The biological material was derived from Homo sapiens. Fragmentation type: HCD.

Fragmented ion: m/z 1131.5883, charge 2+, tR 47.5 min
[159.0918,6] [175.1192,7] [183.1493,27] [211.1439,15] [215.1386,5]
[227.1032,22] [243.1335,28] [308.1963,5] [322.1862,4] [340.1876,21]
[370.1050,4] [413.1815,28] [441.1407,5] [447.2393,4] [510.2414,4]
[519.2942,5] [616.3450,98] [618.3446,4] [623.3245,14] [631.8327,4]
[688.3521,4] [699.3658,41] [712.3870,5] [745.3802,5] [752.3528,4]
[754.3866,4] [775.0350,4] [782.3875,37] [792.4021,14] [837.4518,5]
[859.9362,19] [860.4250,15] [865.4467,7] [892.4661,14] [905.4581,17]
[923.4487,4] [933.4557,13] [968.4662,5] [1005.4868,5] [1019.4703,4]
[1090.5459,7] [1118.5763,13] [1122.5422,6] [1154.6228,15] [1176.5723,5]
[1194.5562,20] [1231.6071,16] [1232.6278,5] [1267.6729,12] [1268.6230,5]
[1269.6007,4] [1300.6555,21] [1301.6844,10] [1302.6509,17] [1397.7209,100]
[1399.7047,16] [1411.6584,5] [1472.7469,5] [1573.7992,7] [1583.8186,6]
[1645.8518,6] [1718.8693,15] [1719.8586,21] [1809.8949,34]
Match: LEPIPEWPPLASC[+57.0215]GVPPFQK
Estimated confidence: fairly high
Formula: C107H160N24O28S | Precursor mass error: +2.9 ppm | Species: Homo sapiens | Precursor neutral mass: 2261.162 Da | Residues whose order the peaks leave open: L1-E2, P5-E6, P9-L10, A11-V15, P17-K20
Fragment matches: 159.0918 = W immonium; 183.1493 = internal PI-CO; 211.1439 = internal PI; 215.1386 = a2; 227.1032 = internal EP; 243.1335 = b2; 308.1963 = internal PIP; 340.1876 = b3; 413.1815 = internal PEW; 519.2942 = y4; 616.3450 = y5; 699.3658 = y13²⁺; 792.4021 = y14²⁺; 837.4518 = a7; 865.4467 = b7; 905.4581 = y16²⁺; 1090.5459 = y10; 1154.6228 = b10-H2O; 1300.6555 = y12; 1397.7209 = y13; 1472.7469 = b13-H2O; 1583.8186 = y14; 1809.8949 = y16